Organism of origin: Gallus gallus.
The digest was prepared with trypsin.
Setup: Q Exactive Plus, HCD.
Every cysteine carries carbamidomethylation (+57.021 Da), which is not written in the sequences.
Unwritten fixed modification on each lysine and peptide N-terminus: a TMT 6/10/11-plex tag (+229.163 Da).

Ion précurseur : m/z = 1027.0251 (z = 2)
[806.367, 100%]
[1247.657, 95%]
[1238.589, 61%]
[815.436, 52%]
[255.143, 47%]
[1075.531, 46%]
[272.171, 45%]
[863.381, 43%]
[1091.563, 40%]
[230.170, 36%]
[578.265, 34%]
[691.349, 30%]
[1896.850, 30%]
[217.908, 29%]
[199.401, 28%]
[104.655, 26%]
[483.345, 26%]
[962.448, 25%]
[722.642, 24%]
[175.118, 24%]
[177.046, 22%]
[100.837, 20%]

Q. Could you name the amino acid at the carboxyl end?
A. That is arginine (R).

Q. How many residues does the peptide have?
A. Number of residues: 16.

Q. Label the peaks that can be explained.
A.
175.118 y1
272.171 y2
815.436 y7
1091.563 y9
1247.657 y11
578.265 b3
691.349 b4
806.367 b5
863.381 b6
962.448 b7
1075.531 b8
1238.589 b9
255.143 y2-17
230.170 whole tag

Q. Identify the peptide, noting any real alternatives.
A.
#1 GCMLDGVLYPFGEIPR (prob. 99%)

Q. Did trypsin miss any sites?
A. No site was missed.